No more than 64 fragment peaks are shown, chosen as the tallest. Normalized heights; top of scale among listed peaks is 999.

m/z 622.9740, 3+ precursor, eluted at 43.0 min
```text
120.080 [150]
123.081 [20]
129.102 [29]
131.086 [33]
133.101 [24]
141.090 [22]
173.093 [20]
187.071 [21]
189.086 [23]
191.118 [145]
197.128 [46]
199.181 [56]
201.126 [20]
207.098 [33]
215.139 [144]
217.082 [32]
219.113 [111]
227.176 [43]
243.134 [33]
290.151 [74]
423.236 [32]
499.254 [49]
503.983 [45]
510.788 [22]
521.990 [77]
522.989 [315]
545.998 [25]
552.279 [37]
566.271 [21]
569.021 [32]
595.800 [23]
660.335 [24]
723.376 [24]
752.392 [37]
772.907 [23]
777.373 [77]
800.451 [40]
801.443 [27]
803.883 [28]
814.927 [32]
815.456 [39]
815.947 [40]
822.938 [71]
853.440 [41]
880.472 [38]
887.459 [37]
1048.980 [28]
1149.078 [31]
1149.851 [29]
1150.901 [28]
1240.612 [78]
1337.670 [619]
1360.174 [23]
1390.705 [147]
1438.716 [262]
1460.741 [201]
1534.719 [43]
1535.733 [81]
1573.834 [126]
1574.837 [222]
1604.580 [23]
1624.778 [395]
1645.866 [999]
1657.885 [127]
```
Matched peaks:
ion	m/z
immonium F	120.080
a2	215.139
b2	243.134
y3	423.236
y4	552.279
y12-H2O²⁺	660.335
y6	752.392
y14²⁺	777.373
y15-H2O²⁺	803.883
y7	853.440
y11	1240.612
y12	1337.670
y13	1438.716
y14-H2O	1535.733
y15	1624.778
Interpretation: EIADTPSGDKTSLETRF
How sure: 99%
PTMs: none
Elemental formula: C79H127N21O31
Mass error: -0.3 ppm
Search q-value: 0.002
Taxon: Homo sapiens
Neutral mass: 1865.900 Da

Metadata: Species: Homo sapiens. Keep in mind that nobody digested this sample with a protease before measuring it.